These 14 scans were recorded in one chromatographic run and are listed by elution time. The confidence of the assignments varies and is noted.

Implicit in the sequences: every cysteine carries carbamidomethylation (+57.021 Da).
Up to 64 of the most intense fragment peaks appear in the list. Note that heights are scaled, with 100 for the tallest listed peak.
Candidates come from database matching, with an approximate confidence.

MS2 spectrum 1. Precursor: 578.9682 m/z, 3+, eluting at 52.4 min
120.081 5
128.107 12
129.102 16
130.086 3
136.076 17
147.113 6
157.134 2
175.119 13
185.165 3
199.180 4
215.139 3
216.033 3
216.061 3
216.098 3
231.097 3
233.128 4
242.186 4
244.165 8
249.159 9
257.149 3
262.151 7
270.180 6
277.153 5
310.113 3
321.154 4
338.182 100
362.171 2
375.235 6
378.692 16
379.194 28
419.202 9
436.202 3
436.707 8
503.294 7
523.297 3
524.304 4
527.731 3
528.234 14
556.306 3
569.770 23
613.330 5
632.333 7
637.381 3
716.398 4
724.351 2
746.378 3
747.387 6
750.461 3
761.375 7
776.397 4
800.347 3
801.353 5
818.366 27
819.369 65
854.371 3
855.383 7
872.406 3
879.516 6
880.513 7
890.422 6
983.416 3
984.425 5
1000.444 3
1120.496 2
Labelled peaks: 175.119 y1, 262.151 y2, 375.235 y3, 503.294 y4, 632.333 y5, 761.375 y6, 890.422 y7, 1120.496 y9, 242.186 b2, 872.406 y7-H2O, 436.707 y7-H2O++, 136.076 Y immonium
Match: IKLPYTEEEEQLSR (0.99)
Molecular formula: C76H123N19O27
Precursor mass error: -0.5 ppm
Protein match: Pyrethroid hydrolase Ces2e (Ces2e, Q8BK48)
Protein positions: 472-485
Measured neutral mass: 1733.883 Da

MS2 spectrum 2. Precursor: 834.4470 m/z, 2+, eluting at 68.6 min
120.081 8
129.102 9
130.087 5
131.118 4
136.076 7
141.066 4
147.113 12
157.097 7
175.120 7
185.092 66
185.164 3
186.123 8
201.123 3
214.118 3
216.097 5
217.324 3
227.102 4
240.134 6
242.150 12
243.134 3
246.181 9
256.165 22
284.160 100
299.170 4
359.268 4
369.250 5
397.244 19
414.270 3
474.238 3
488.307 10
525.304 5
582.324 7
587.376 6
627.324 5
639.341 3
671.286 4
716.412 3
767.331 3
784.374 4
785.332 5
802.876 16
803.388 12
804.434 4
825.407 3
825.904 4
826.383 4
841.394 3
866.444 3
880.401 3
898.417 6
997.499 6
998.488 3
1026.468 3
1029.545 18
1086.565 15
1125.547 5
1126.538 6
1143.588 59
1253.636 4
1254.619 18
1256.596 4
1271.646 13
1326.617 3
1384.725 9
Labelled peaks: 147.113 y1, 246.181 y2, 359.268 y3, 488.307 y4, 587.376 y5, 716.412 y6, 1029.545 y9, 1086.565 y10, 1143.588 y11, 1271.646 y12, 1384.725 y13, 185.092 b2, 284.160 b3, 397.244 b4, 525.304 b5, 582.324 b6, 639.341 b7, 129.102 y1-H2O, 130.087 y1-NH3, 1253.636 y12-H2O, 1254.619 y12-NH3, 627.324 y12-H2O++, 157.097 a2, 256.165 a3, 369.250 a4, 227.102 internal PE, 242.150 internal LQ, 243.134 internal EI, 299.170 internal LQG, 671.286 internal PESEVE
Match: [Delta:H(2)C(2)]-TGVLQGGPESEVEIVK (0.85); alternatively another sequence or form (0.15)
Precursor mass error: +1.0 ppm
Protein match: Pyruvate kinase PKLR (Pklr, P53657)
Protein positions: 164-179
Measured neutral mass: 1666.879 Da

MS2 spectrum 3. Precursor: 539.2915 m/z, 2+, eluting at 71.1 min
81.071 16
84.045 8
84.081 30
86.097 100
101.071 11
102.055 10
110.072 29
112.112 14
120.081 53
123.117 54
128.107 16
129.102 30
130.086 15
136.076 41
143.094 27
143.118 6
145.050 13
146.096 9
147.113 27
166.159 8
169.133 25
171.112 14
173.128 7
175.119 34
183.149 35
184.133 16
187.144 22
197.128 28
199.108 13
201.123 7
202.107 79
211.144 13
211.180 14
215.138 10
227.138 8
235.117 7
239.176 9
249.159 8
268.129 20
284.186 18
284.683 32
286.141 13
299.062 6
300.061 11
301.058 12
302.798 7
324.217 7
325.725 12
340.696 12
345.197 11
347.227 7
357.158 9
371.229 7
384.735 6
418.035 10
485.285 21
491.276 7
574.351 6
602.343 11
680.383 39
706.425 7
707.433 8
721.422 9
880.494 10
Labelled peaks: 147.113 y1, 347.227 y3, 574.351 y5, 721.422 y6, 197.128 b2, 357.158 b3, 129.102 y1-H2O, 130.086 y1-NH3, 112.112 a1, 169.133 a2, 84.081 K-NH3 immonium, 86.097 L/I immonium, 120.081 F immonium
Match: [Delta:H(2)C(2)]-LGCFNLTVK (0.65); alternatively another sequence or form (0.35)
Measured neutral mass: 1076.568 Da

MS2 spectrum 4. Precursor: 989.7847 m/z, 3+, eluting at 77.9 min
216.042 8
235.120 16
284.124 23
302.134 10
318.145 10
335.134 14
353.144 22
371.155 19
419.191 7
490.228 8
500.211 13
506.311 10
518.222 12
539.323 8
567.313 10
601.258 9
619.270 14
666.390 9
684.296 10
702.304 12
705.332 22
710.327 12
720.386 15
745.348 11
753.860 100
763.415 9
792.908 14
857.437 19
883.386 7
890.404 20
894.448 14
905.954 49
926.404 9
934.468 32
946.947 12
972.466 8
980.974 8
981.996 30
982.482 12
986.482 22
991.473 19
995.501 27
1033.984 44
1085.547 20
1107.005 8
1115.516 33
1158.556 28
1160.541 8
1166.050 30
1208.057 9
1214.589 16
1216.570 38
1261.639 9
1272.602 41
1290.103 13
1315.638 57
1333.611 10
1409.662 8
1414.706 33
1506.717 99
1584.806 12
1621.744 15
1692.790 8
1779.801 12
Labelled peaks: 506.311 y4, 763.415 y6, 894.448 y7, 995.501 y8, 1158.556 y9, 1272.602 y10, 1409.662 y11, 705.332 y11++, 1506.717 y12, 753.860 y12++, 1621.744 y13, 1692.790 y14, 1779.801 y15, 890.404 y15++, 946.947 y16++, 1033.984 y18++, 1115.516 y19++, 1166.050 y20++, 1216.570 y21++, 1290.103 y22++, 1333.611 y23++, 302.134 b3, 745.348 y12-NH3++, 1107.005 y19-NH3++, 1208.057 y21-NH3++, 284.124 b3-H2O, 371.155 b4-H2O, 518.222 b5-H2O, 619.270 b6-H2O, 883.386 b8-H2O, 235.120 internal PH
Match: EATSFTTYSSLSADPHNYTMQEFALR (0.99)
Molecular formula: C130H191N33O45S
Precursor mass error: -2.4 ppm
Protein match: Myosin XVB (Myo15b, I7HPW8)
Protein positions: 2529-2554
Measured neutral mass: 2966.332 Da

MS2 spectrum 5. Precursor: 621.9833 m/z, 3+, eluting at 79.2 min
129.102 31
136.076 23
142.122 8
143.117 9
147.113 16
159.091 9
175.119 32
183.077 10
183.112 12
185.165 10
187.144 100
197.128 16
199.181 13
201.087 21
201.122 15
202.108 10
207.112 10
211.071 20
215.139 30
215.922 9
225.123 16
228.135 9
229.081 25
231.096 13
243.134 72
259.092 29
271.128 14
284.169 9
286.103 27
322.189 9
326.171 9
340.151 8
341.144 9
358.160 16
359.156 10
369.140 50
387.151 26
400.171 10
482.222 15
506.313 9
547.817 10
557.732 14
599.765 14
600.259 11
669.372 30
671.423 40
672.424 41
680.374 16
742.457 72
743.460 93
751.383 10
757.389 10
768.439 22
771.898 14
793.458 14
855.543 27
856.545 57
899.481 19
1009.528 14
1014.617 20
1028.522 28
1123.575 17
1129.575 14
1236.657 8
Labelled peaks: 147.113 y1, 680.374 y6, 793.458 y7, 1009.528 y9, 1123.575 y10, 1236.657 y11, 271.128 b2, 400.171 b3, 129.102 y1-H2O, 243.134 a2
Match: [Acetyl]-DLEEVLNSELSGNFKK (0.30); alternatively another sequence or form (0.70)
Measured neutral mass: 1862.928 Da

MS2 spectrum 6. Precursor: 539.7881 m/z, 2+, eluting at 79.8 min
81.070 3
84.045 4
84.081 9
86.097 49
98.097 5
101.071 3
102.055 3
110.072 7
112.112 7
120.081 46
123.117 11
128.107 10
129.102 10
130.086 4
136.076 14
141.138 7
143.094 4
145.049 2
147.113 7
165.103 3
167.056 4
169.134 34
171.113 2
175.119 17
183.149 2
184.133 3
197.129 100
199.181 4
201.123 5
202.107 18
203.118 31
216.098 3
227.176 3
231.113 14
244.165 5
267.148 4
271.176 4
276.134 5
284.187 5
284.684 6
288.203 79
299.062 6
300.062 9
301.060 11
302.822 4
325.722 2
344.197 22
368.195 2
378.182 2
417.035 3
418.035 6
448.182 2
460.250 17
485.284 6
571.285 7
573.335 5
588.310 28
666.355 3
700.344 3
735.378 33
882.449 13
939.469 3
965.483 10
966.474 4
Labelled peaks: 175.119 y1, 288.203 y2, 460.250 y4, 588.310 y5, 735.378 y6, 368.195 y6++, 882.449 y7, 939.469 y8, 197.129 b2, 344.197 b3, 271.176 y2-NH3, 571.285 y5-NH3, 112.112 a1, 169.134 a2, 276.134 internal FQ, 448.182 internal FQGD, 84.045 Q-NH3 immonium, 86.097 L/I immonium, 101.071 Q immonium, 120.081 F immonium
Match: [Delta:H(2)C(2)]-IGFFQGDIR (0.85); alternatively another sequence or form (0.15)
Precursor mass error: +0.8 ppm
Measured neutral mass: 1077.562 Da

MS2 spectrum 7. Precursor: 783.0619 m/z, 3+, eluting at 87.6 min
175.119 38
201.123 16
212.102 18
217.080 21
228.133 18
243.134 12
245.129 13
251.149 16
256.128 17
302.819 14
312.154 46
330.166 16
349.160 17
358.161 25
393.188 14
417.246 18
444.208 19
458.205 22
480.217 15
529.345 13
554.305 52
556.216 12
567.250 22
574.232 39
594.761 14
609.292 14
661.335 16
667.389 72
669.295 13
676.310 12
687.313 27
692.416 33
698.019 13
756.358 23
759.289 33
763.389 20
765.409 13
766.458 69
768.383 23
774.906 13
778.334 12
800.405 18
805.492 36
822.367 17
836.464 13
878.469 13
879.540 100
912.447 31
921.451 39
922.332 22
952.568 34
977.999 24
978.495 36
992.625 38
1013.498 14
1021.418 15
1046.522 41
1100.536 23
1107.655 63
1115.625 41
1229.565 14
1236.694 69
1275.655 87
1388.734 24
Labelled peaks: 175.119 y1, 529.345 y4, 692.416 y5, 805.492 y6, 952.568 y7, 1115.625 y8, 1275.655 y9, 1388.734 y10, 921.451 y14++, 977.999 y15++, 1046.522 y16++, 698.019 y16+++, 256.128 b2, 393.188 b3, 822.367 b7, 480.217 b8++, 912.447 y14-H2O++, 245.129 b4-NH3++, 228.133 a2, 978.495 y15++ isotope
Match: [Delta:H(2)C(2)]-TQHLSNDHICYFLYQILR (0.55); alternatively another sequence or form (0.45)
Measured neutral mass: 2346.164 Da

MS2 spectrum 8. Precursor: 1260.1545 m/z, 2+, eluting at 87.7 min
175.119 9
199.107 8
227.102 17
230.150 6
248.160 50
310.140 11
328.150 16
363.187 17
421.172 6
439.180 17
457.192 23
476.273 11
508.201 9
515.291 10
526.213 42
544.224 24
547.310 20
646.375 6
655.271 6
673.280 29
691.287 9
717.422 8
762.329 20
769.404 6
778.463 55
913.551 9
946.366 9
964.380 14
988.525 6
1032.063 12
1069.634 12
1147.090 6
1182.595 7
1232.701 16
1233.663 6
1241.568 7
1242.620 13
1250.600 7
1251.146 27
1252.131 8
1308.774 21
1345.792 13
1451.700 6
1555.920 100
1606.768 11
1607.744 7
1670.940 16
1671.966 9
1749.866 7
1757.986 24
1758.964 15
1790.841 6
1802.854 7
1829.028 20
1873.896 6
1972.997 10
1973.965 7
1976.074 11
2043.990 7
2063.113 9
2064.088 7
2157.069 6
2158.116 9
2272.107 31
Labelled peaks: 248.160 y2, 363.187 y3, 476.273 y4, 547.310 y5, 646.375 y6, 717.422 y7, 1069.634 y10, 1232.701 y11, 1345.792 y12, 1555.920 y14, 778.463 y14++, 1670.940 y15, 1757.986 y16, 1829.028 y17, 1976.074 y18, 2063.113 y19, 1032.063 y19++, 1147.090 y21++, 227.102 b2, 328.150 b3, 457.192 b4, 544.224 b5, 691.287 b6, 762.329 b7, 964.380 b9, 1606.768 b14, 1972.997 b18, 230.150 y2-H2O, 310.140 b3-H2O, 439.180 b4-H2O, 526.213 b5-H2O, 673.280 b6-H2O, 946.366 b9-H2O, 199.107 a2, 1251.146 precursor-H2O++, 421.172 internal FASD
Match: [Delta:H(2)C(2)]-EATESFASDPILYRPVAVALDTK (0.90)
Precursor mass error: -0.4 ppm
Protein match: Pyruvate kinase PKM (Pkm, P52480)
Protein positions: 93-115
Measured neutral mass: 2518.294 Da

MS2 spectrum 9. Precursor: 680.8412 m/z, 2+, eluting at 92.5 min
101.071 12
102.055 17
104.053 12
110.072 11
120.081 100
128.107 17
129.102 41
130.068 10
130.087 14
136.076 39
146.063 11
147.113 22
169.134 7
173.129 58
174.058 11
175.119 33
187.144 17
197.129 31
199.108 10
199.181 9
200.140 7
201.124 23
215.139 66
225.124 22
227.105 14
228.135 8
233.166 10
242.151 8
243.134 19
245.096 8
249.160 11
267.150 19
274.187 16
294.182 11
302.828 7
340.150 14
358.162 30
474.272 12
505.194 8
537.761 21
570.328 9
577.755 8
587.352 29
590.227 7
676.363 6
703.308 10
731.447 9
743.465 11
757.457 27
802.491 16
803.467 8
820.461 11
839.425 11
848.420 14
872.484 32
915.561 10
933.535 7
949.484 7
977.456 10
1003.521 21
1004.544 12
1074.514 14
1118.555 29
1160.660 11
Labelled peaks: 175.119 y1, 274.187 y2, 474.272 y4, 587.352 y5, 757.457 y7, 872.484 y8, 1003.521 y9, 1118.555 y10, 243.134 b2, 358.162 b3, 570.328 y5-NH3, 225.124 b2-H2O, 340.150 b3-H2O, 102.055 a1, 215.139 a2, 104.053 M immonium
Match: [Acetyl]-SLDMDGIIAEVR (0.75); alternatively another sequence or form (0.25)
Measured neutral mass: 1359.668 Da

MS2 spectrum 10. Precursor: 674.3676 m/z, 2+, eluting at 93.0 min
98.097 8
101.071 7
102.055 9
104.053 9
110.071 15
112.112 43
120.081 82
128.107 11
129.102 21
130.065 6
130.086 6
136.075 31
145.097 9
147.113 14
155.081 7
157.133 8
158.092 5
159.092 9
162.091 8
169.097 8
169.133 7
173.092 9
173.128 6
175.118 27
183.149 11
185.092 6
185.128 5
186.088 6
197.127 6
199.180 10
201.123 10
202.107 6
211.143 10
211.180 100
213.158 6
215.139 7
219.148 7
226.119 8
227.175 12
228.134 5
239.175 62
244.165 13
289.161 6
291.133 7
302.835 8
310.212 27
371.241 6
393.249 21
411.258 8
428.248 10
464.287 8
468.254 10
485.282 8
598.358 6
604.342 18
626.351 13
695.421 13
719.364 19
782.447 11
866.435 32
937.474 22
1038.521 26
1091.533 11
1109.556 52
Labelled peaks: 175.118 y1, 289.161 y3, 604.342 y6, 719.364 y7, 866.435 y8, 937.474 y9, 1038.521 y10, 1109.556 y11, 239.175 b2, 310.212 b3, 411.258 b4, 158.092 y1-NH3, 485.282 y5-H2O, 393.249 b4-H2O, 464.287 b5-H2O, 98.097 a1, 211.180 a2, 145.097 internal AT-CO, 155.081 internal AT-H2O, 157.133 internal LA-CO, 173.092 internal AT, 185.128 internal LA, 197.127 internal TL-H2O, 215.139 internal TL, 228.134 internal LGG, 120.081 F immonium
Match: [Delta:H(2)C(2)]-VLATAFDTTLGGR (0.80); alternatively another sequence or form (0.20)
Measured neutral mass: 1346.721 Da

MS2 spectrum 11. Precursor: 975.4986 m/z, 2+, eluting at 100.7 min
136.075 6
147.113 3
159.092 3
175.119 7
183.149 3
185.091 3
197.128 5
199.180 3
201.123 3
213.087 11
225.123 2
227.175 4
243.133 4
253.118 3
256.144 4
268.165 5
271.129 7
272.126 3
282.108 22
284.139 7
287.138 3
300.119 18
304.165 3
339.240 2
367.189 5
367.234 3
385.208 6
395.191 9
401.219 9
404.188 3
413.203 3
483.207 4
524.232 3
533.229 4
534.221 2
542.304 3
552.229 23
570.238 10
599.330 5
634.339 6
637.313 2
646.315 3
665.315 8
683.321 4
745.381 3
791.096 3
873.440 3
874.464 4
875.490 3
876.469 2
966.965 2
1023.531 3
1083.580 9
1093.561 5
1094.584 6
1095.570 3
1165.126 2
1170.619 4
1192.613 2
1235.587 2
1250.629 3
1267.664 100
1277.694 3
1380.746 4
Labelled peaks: 175.119 y1, 404.188 y3, 533.229 y4, 646.315 y5, 745.381 y6, 873.440 y7, 1083.580 y9, 1170.619 y10, 1267.664 y11, 634.339 y11++, 1380.746 y12, 271.129 b2, 483.207 b4, 570.238 b5, 683.321 b6, 1250.629 y11-NH3, 253.118 b2-H2O, 552.229 b5-H2O, 665.315 b6-H2O, 243.133 a2, 185.091 internal PS, 201.123 internal SI, 213.087 internal DP, 282.108 internal PDS-H2O, 300.119 internal PDS, 385.208 internal SIPS, 413.203 internal PDSI
Match: [Acetyl]-LDPDSIPSPIQVIENDR (0.85); alternatively another sequence or form (0.15)
Molecular formula: C84H136N22O31
Precursor mass error: +4.3 ppm
Protein match: SEC24 homolog D, COPII coat complex component (Sec24d, Q6NXL1)
Protein positions: 259-275
Measured neutral mass: 1948.983 Da

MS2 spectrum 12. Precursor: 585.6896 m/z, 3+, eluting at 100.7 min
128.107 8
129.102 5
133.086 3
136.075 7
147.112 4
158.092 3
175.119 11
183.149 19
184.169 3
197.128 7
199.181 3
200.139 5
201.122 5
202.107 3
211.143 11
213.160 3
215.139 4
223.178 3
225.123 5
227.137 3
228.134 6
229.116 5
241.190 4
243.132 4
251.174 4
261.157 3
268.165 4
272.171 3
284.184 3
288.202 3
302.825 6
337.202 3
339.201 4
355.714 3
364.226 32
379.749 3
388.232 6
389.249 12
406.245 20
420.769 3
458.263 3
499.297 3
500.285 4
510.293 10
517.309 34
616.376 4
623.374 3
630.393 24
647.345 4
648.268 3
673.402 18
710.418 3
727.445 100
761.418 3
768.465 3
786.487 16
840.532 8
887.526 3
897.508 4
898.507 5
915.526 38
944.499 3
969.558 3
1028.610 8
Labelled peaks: 175.119 y1, 288.202 y2, 389.249 y3, 517.309 y4, 630.393 y5, 727.445 y6, 364.226 y6++, 840.532 y7, 420.769 y7++, 406.245 b3, 616.376 b5, 673.402 b6, 337.202 b6++, 786.487 b7, 915.526 b8, 458.263 b8++, 1028.610 b9, 158.092 y1-NH3, 499.297 y4-H2O, 500.285 y4-NH3, 710.418 y6-NH3, 355.714 y6-NH3++, 251.174 b2-H2O, 388.232 b3-H2O, 897.508 b8-H2O, 128.107 a1, 241.190 a2, 183.149 internal PL-CO, 197.128 internal TL-H2O, 211.143 internal PL, 215.139 internal TL, 225.123 internal IE-H2O, 243.132 internal IE, 268.165 internal PLG, 339.201 internal PLQ, 510.293 internal PLGIE, 623.374 internal PLGIEL, 898.507 b8-H2O isotope
Match: [Acetyl]-LLHPLGIELPLQTLR (0.75); alternatively another sequence or form (0.25)
Measured neutral mass: 1754.047 Da

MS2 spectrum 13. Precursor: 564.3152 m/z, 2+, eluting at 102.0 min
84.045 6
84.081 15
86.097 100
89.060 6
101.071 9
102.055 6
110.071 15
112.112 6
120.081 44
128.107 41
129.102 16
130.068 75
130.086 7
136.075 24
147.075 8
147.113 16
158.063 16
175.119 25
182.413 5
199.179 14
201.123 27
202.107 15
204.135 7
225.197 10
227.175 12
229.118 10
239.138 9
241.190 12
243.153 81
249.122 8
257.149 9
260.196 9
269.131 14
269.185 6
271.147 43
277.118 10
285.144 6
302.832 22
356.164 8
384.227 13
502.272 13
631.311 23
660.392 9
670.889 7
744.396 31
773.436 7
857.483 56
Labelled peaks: 175.119 y1, 502.272 y4, 631.311 y5, 744.396 y6, 857.483 y7, 158.063 b1, 271.147 b2, 384.227 b3, 130.068 a1, 243.153 a2, 199.179 internal IL-CO, 201.123 internal EV-CO, 227.175 internal IL, 229.118 internal EV, 84.045 E-H2O immonium, 86.097 L/I immonium, 102.055 E immonium
Match: [Delta:H(2)C(2)]-MILLEVNNR (0.85); alternatively another sequence or form (0.15)
Precursor mass error: -0.9 ppm
Protein match: Actin-related protein 2/3 complex subunit 2 (Arpc2, Q9CVB6)
Protein positions: 1-9
Measured neutral mass: 1126.616 Da

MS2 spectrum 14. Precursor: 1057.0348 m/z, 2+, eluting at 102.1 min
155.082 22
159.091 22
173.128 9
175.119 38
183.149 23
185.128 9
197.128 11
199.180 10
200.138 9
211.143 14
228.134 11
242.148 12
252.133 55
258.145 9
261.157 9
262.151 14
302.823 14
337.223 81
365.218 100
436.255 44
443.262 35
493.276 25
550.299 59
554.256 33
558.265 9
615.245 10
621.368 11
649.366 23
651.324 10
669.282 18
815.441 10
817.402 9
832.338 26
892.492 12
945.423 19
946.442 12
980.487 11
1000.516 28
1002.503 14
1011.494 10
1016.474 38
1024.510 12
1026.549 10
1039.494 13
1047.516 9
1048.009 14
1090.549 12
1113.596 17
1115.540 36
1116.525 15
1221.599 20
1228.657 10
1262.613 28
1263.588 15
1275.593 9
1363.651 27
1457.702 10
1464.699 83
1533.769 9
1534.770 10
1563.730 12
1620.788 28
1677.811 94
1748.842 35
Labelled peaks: 175.119 y1, 262.151 y2, 554.256 y4, 669.282 y5, 945.423 y7, 1016.474 y8, 1115.540 y9, 1262.613 y10, 1363.651 y11, 1464.699 y12, 1620.788 y14, 1677.811 y15, 1748.842 y16, 155.082 b2, 252.133 b3, 365.218 b4, 436.255 b5, 493.276 b6, 550.299 b7, 649.366 b8, 337.223 a4, 621.368 a8, 183.149 internal PL-CO, 185.128 internal LA, 211.143 internal PL, 242.148 internal LAG, 258.145 internal GVT
Match: [Delta:H(2)C(2)]-AGPLAGGVTTFVALYDYESR (0.90)
Precursor mass error: +1.1 ppm
Protein match: Proto-oncogene tyrosine-protein kinase Src (Src, P05480)
Protein positions: 78-97
Measured neutral mass: 2112.055 Da

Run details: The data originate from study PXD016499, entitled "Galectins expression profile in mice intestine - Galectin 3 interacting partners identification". The sample material stems from Mus musculus. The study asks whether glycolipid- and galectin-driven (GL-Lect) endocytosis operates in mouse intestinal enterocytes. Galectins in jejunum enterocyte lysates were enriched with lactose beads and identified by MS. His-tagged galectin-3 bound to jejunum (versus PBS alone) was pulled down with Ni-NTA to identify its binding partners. Digestion enzyme: trypsin. The fragments were produced by HCD.